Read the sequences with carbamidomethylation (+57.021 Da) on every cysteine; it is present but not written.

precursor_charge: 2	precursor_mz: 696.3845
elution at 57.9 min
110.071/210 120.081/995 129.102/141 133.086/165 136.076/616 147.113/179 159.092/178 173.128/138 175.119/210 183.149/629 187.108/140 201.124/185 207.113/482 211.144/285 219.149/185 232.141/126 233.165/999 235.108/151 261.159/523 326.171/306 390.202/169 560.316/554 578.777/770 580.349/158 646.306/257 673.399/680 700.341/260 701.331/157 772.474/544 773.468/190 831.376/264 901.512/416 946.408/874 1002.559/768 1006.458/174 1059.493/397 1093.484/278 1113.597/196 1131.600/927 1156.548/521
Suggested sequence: FLETEVLSQLGR
Probability: 0.90
Modifications: none; Calculated mass: 1390.7456 Da; Matched intensity: 48%; Bonds covered: 8 of 11; Precursor neutral mass: 1390.754 Da
Marked peaks: 233.165 a2 | 120.081 imm F | 1131.600 y10 | 1002.559 y9 | 673.399 y6 | 560.316 y5 | 772.474 y7 | 261.159 b2 | 901.512 y8 | 175.119 y1 | 1113.597 y10-H2O | 201.124 internal LS | 390.202 b3 | 173.128 internal LS-CO | 232.141 y2

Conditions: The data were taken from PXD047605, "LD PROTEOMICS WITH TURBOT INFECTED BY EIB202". The sample derives from Scophthalmus maximus. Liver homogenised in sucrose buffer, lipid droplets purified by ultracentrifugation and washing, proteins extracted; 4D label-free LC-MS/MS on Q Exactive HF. enzyme=trypsin. Recorded with HCD fragmentation (instrument: Q Exactive HF).